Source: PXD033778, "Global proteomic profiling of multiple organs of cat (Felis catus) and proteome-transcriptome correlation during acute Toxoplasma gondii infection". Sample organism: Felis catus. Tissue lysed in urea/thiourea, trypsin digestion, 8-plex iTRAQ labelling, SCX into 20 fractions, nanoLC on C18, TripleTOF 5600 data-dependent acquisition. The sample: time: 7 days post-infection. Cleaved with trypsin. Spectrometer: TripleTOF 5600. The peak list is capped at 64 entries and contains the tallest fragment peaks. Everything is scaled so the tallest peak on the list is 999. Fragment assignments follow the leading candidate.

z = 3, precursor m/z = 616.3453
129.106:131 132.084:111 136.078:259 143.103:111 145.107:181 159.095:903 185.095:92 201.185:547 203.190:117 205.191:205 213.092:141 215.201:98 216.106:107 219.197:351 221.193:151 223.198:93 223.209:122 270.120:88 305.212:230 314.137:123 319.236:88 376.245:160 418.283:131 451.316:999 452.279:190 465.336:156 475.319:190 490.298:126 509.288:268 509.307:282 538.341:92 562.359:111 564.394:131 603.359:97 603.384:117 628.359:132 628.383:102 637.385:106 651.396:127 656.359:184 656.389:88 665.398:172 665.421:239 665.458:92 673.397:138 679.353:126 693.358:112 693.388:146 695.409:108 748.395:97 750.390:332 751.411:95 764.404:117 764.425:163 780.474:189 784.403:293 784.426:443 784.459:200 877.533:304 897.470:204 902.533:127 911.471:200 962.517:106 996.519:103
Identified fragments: 451.32 (y1 +K[iTRAQ8plex]), 564.39 (y2 +L), 665.46 (y3 +T), 780.47 (y4 +D), 877.53 (y5 +P), 452.28 (b1 +[iTRAQ8plex]-F), 509.31 (b2 +G), 656.36 (b3 +F), 784.43 (b4 +Q), 628.38 (a3), 159.10 (imm. W), 305.21 (tag ion)
Best hit: [iTRAQ8plex]-FGFQWPDTLK[iTRAQ8plex] (very high)
Modified residues: an iTRAQ 8-plex tag on the N-terminus and an iTRAQ 8-plex tag on K10; Elemental formula: C75[13C]14H131N19[15N]2O21; Theoretical neutral mass: 1846.0239 Da; Matched intensity: 33%; Backbone bonds with an ion: 9 of 9; Protein match: Frizzled-1 (FZD1, A0ABI7WIX8); Location: 209-218; Neutral mass: 1846.014 Da; Residues whose order the peaks leave open: none